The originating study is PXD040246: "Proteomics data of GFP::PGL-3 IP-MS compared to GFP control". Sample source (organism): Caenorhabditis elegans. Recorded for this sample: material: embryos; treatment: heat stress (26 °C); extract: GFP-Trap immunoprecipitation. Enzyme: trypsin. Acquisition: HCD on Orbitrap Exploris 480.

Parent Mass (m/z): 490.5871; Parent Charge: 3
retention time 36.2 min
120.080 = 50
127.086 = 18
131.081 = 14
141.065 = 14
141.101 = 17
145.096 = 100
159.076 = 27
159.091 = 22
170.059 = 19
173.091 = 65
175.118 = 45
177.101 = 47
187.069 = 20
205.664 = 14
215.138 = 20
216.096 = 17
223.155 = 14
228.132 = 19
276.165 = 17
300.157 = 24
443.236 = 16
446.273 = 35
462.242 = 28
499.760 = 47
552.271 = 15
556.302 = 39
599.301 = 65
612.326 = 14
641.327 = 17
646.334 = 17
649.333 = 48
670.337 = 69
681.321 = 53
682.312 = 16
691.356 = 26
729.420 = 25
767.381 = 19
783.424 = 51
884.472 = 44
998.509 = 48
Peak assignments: 131.081 (internal TG-CO) | 141.065 (internal TG-H2O) | 145.096 (a2+) | 159.076 (internal TG) | 159.091 (Imm-W) | 173.091 (b2+) | 175.118 (y1+) | 187.069 (internal GE) | 215.138 (internal TL) | 216.096 (internal NT) | 228.132 (internal IN) | 276.165 (y2+) | 300.157 (y4++) | 462.242 (y3+) | 499.760 (y8++) | 556.302 (y9++) | 599.301 (y4+) | 649.333 (y11++) | 670.337 (y5+) | 783.424 (y6+) | 884.472 (y7+) | 998.509 (y8+)
ID: ATGEINTLAHWTR 99%
Calculated monoisotopic mass: 1468.7423 Da | Matched intensity: 66% | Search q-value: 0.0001 | Organism: Caenorhabditis elegans | Neutral mass: 1468.739 Da